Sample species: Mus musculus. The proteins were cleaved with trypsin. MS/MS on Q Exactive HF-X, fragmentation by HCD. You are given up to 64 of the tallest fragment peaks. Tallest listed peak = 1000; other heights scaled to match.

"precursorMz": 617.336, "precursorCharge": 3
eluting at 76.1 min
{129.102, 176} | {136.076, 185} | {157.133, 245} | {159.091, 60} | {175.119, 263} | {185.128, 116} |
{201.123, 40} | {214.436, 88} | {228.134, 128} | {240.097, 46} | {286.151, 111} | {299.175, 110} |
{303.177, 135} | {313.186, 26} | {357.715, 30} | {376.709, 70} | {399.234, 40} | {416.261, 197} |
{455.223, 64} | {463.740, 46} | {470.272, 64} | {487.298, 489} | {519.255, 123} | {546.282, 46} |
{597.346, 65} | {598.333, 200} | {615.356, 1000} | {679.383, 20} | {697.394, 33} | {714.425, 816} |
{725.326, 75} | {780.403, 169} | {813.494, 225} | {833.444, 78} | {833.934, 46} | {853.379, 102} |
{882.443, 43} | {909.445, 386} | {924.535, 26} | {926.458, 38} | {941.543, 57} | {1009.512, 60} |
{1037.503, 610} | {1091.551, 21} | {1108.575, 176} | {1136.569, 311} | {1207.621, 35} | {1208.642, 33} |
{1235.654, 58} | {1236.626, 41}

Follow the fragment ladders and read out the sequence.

From precursor m/z 617.336 and charge 3+, the neutral mass comes to 1848.986 Da.

y ladder as read from the C-terminus, with water plus a proton (19.018) as the base:
y1 175.119: +156.101 = R
y2 303.177: +128.058 = Q
y3 416.261: +113.084 = L/I
y4 487.298: +71.037 = A
y5 615.356: +128.058 = Q
y6 714.425: +99.069 = V
y7 813.494: +99.069 = V
y8 941.543: +128.049 = Q
Last y ion to MH+: 908.45 = an open gap

b ladder from the N-terminus, baseline proton = 1.007:
b2 185.128: +184.121 = a gap, perhaps A + L/I
b4 470.272: +285.144 = a gap, perhaps E + R, or V + W
b6 780.403: +310.131 = a gap, perhaps F + Y
b7 909.445: +129.042 = E
b8 1037.503: +128.058 = Q
b9 1136.569: +99.066 = V

The steps fix (184.121 Da)(285.144 Da)(310.131 Da)EQVVQALQR, where a mass stands for residues that they leave open. Any L could be I.

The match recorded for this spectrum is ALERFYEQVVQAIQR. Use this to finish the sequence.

Gap 184.121 -> AL (184.121)
Gap 285.144 -> ER (285.144)
Gap 310.131 -> FY (310.132)
The whole peptide comes to 1848.985 Da, against 1848.986 measured.

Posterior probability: 99%
Peaks accounted for: 136.076 (immonium Y) | 157.133 (a2+) | 175.119 (y1+) | 185.128 (b2+) | 228.134 (internal QV) | 286.151 (y2-NH3+) | 303.177 (y2+) | 313.186 (internal QAI) | 357.715 (y6++) | 399.234 (y3-NH3+) | 416.261 (y3+) | 455.223 (b7++) | 470.272 (b4+) | 487.298 (y4+) | 519.255 (b8++) | 598.333 (y5-NH3+) | 615.356 (y5+) | 697.394 (y6-NH3+) | 714.425 (y6+) | 780.403 (b6+) | 813.494 (y7+) | 833.444 (y13++) | 909.445 (b7+) | 941.543 (y8+) | 1009.512 (a8+) | 1037.503 (b8+) | 1108.575 (a9+) | 1136.569 (b9+)